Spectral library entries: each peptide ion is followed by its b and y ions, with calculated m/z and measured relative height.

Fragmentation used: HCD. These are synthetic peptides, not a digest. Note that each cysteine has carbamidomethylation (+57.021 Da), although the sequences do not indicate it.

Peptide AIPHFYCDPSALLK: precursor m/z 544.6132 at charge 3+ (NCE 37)
147.113 317 = y1
185.128 340 = b2
260.197 373 = y2
314.705 170 = y6²⁺
373.281 137 = y3
444.318 141 = y4
531.350 218 = y5
628.403 999 = y6
675.829 186 = y11²⁺
724.356 29 = y12²⁺
743.430 122 = y7
903.460 127 = y8
1004.429 40 = b8
1066.524 240 = y9
1188.514 117 = b10
1213.592 297 = y10

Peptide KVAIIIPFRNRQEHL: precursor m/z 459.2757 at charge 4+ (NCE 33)
132.102 83 = y1
228.171 30 = b2
269.161 38 = y2
299.208 24 = b3
399.548 60 = y9³⁺
412.292 74 = b4
437.242 22 = y10³⁺
474.937 15 = y11³⁺
512.632 28 = y12³⁺
522.647 11 = b13³⁺
525.376 92 = b5
536.311 25 = y13³⁺
550.291 27 = y8²⁺
568.334 30 = b14³⁺
569.334 13 = y14³⁺
598.818 999 = y9²⁺
655.360 488 = y10²⁺
711.902 907 = y11²⁺
768.444 273 = y12²⁺
803.962 234 = y13²⁺

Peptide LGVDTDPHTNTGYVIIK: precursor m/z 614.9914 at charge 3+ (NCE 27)
147.113 66 = y1
171.113 160 = b2
260.197 86 = y2
270.181 65 = b3
373.281 33 = y3
385.208 74 = b4
472.349 13 = y4
486.256 10 = b5
573.319 84 = y10²⁺
601.283 149 = b6
621.846 999 = y11²⁺
635.413 3 = y5
679.359 32 = y12²⁺
686.312 11 = b13²⁺
692.434 19 = y6
729.883 150 = y13²⁺
735.847 18 = b14²⁺
787.396 476 = y14²⁺
792.389 5 = b15²⁺
836.931 216 = y15²⁺
865.441 561 = y16²⁺
907.525 45 = y8
1008.572 89 = y9
1145.631 10 = y10
1242.684 31 = y11
1470.686 16 = b14
1583.770 5 = b15

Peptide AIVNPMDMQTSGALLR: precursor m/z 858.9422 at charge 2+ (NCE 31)
175.119 220 = y1
185.128 999 = b2
284.197 360 = b3
288.203 99 = y2
398.240 136 = b4
401.287 91 = y3
472.324 21 = y4
495.293 27 = b5
529.346 115 = y5
616.378 261 = y6
660.326 274 = y12²⁺
717.425 372 = y7
845.484 316 = y8
976.524 415 = y9
1091.551 347 = y10
1222.592 106 = y11
1319.645 470 = y12
1433.688 51 = y13

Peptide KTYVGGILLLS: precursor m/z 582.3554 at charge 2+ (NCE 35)
106.050 93 = y1
219.134 408 = y2
230.150 16 = b2
332.218 14 = y3
360.208 32 = b7²⁺
393.213 19 = b3
416.750 61 = b8²⁺
492.282 54 = b4
549.303 14 = b5
606.325 99 = b6
719.409 623 = b7
832.493 999 = b8
945.577 816 = b9
1058.661 20 = b10

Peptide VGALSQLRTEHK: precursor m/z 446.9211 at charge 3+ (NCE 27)
147.113 33 = y1
157.097 90 = b2
228.134 40 = b3
284.172 45 = y2
392.227 2 = y6²⁺
456.257 12 = y7²⁺
499.773 135 = y8²⁺
514.262 6 = y4
528.296 6 = b10²⁺
556.309 167 = b6
556.315 167 = y9²⁺
591.833 271 = y10²⁺
596.825 3 = b11²⁺
620.344 999 = y11²⁺
670.363 9 = y5
783.447 12 = y6
911.506 7 = y7
998.538 22 = y8
1055.584 7 = b10

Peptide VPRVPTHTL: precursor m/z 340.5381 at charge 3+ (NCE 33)
132.102 371 = y1
177.118 93 = b3²⁺
197.128 52 = b2
233.150 999 = y2
284.658 36 = y5²⁺
334.192 23 = y6²⁺
353.230 830 = b3
370.208 248 = y3
394.232 36 = b7²⁺
412.243 26 = y7²⁺
444.756 24 = b8²⁺
460.769 450 = y8²⁺
471.256 63 = y4
568.309 132 = y5
650.398 124 = b6
667.377 63 = y6

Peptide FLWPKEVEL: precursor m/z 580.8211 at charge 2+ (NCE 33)
132.102 341 = y1
261.160 378 = b2
357.705 22 = y6²⁺
360.213 13 = y3
401.218 5 = b6²⁺
447.239 67 = b3
450.745 38 = y7²⁺
450.753 38 = b7²⁺
489.255 33 = y4
544.292 16 = b4
617.350 173 = y5
672.387 9 = b5
714.403 999 = y6
801.429 89 = b6
900.483 616 = y7
900.498 616 = b7
1013.567 17 = y8
1029.540 61 = b8

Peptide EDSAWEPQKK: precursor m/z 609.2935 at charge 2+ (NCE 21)
147.113 139 = y1
245.077 101 = b2
275.208 54 = y2
332.109 65 = b3
403.146 102 = b4
408.224 41 = y6²⁺
443.743 26 = y7²⁺
487.259 999 = y8²⁺
500.319 497 = y4
544.772 199 = y9²⁺
589.225 105 = b5
629.362 285 = y5
718.268 162 = b6
815.441 398 = y6
886.478 121 = y7
943.379 13 = b8
973.510 94 = y8
1071.474 57 = b9